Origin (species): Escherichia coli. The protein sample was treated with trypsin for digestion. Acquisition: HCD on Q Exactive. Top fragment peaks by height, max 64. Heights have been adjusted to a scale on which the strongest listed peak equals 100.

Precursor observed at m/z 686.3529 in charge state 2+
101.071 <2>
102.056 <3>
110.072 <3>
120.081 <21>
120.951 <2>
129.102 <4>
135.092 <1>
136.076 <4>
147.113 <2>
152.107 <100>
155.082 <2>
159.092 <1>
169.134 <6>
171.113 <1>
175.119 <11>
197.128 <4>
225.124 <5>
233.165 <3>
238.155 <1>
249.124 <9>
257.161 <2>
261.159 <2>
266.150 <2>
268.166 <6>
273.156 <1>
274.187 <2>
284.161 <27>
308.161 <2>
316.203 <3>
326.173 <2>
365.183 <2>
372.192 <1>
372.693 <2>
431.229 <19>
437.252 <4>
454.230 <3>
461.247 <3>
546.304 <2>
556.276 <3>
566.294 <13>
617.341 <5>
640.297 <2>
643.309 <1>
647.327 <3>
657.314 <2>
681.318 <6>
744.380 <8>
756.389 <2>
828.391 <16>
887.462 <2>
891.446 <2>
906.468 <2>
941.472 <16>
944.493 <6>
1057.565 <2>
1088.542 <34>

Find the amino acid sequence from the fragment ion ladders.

Given a precursor m/z of 686.3529 and a charge of 2+, the neutral mass equals 1370.691 Da.

The y ions, taken from the C-terminus, build up from water plus a proton (19.018):
y1 175.119: +156.101 = R
y2 274.187: +99.068 = V
y3 437.252: +163.065 = Y
y4 566.294: +129.042 = E
y5 681.318: +115.024 = D
y6 828.391: +147.073 = F
y7 941.472: +113.081 = L/I
y8 1088.542: +147.070 = F
Last y ion to whole peptide (MH+): 283.16 = a gap (residues unknown)

Starting from a proton (1.007), the b series reads from the N-terminus:
b(n) 284.161: +283.154 = a gap (residues unknown)
b(n) 431.229: +147.068 = F

Partial sequence: [283.154]FLFDEYVR. Mass does not tell L from I, so L stands for either.

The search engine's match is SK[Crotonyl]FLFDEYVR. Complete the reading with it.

283.154 Da is SK[Crotonyl], whose residues add up to 283.153.
Its calculated mass is 1370.687 Da, and the precursor gives 1370.691.

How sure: 0.90
Peak identities:
1088.542	y8
284.161	b2
120.081	immonium F
431.229	b3
828.391	y6
941.472	y7
566.294	y4
175.119	y1
681.318	y5
136.076	immonium Y
437.252	y3
233.165	FL-CO internal
102.056	immonium E
261.159	FL internal
274.187	y2
266.150	b2-H2O
257.161	y2-NH3